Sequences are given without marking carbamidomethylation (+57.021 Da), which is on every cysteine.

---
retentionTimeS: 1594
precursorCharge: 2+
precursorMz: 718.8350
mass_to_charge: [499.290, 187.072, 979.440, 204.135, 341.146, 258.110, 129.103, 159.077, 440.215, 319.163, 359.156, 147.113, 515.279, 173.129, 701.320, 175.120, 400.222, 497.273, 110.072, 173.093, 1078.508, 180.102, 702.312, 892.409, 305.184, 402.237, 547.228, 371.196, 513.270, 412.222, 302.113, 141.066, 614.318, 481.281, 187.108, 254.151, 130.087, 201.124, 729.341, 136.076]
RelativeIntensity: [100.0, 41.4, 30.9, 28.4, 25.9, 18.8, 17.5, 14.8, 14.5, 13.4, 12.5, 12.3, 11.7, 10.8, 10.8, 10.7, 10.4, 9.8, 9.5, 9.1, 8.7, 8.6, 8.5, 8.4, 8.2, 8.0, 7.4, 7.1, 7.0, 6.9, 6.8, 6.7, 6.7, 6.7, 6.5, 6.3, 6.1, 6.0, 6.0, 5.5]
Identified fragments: none
Putative peptide: no peptide assigned

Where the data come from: The sample was taken from Homo sapiens. Flag immunoprecipitation from Huh7 cells, Flag peptide elution, SDS-PAGE with Coomassie staining, band excision, TCEP reduction, iodoacetamide alkylation, in-gel trypsin digestion; LC-MS/MS on Q Exactive HF-X. Sample conditions: strain: Huh7; material: cells; extract: Flag immunoprecipitate, in-gel trypsin digest. The digestion used trypsin. Data were collected with HCD fragmentation on Q Exactive HF-X.